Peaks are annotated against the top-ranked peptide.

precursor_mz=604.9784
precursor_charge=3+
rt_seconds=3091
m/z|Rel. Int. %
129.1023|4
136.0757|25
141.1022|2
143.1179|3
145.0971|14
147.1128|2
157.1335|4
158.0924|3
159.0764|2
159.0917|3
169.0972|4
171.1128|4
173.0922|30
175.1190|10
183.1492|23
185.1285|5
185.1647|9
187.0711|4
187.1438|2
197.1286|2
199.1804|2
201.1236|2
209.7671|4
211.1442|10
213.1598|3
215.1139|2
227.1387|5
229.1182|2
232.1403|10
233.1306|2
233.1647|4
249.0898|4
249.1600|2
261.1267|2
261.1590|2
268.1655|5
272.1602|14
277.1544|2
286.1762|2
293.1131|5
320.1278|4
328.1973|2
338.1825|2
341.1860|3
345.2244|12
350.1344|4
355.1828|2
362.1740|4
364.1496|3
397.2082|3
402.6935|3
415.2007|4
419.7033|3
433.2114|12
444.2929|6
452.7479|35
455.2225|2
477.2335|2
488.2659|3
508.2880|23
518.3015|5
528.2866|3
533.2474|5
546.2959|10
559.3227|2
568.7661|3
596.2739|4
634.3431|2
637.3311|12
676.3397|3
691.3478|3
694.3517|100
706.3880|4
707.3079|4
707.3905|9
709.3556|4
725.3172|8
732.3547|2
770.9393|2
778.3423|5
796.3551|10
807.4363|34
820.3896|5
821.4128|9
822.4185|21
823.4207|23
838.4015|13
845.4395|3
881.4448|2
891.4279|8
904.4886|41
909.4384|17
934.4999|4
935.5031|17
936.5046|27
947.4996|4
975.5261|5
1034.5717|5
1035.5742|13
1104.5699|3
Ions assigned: 136.0757 [immonium Y], 141.1022 [internal AP-CO], 143.1179 [internal LG-CO], 145.0971 [internal AT-CO], 157.1335 [a2], 158.0924 [y1-NH3], 159.0764 [internal GE-CO], 169.0972 [internal AP], 171.1128 [internal LG], 173.0922 [internal AT], 175.1190 [y1], 183.1492 [internal PL-CO], 185.1285 [b2], 187.0711 [internal GE], 211.1442 [internal PL], 215.1139 [y2-NH3], 232.1403 [y2], 233.1306 [internal M[Oxidation]I-CO], 249.0898 [internal TM[Oxidation]], 249.1600 [internal IY-CO], 261.1267 [internal M[Oxidation]I], 268.1655 [b3-H2O], 277.1544 [internal IY], 286.1762 [b3], 293.1131 [internal YE], 320.1278 [internal ATM[Oxidation]], 328.1973 [y3-NH3], 345.2244 [y3], 350.1344 [internal GEY], 362.1740 [internal TM[Oxidation]I], 364.1496 [internal YEA], 397.2082 [internal PLGE], 415.2007 [b4-H2O], 433.2114 [b4], 452.7479 [y8^2], 477.2335 [internal IYEA], 488.2659 [y9^2], 508.2880 [y4], 518.3015 [a5], 528.2866 [b5-H2O], 546.2959 [b5], 637.3311 [y5], 676.3397 [y6-H2O], 691.3478 [b6-H2O], 694.3517 [y6], 709.3556 [b6], 807.4363 [y7], 820.3896 [b7-H2O], 838.4015 [b7], 845.4395 [b8-CH4SO], 881.4448 [a8], 891.4279 [b8-H2O], 904.4886 [y8], 909.4384 [b8], 975.5261 [y9], 1104.5699 [y10]
Call: IATM[Oxidation]IYEAPLGEYIGR - almost certain, 99%
Elemental formula: C82H129N19O25S; Precursor mass error: +0.3 ppm; Backbone bonds with an ion: 14 of 15; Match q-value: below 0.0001; Protein match: Cyclic nucleotide-binding domain-containing protein (hoxI, Q79IN9); Protein positions: 9-24; Protein's organism: Cupriavidus necator; Residues whose order the peaks leave open: I1-A2

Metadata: The sample was sourced from Cupriavidus necator H16. Sample details: strain: H16 (DSM 428); genome: GCA_000009285.2; material: whole cells; setting: chemostat steady state; medium: minimal medium, ammonium limitation (fructose carbon source); dilution rate: 0.20 per hour. Proteins were subjected to digestion with trypsin. These are HCD spectra acquired on Q Exactive HF.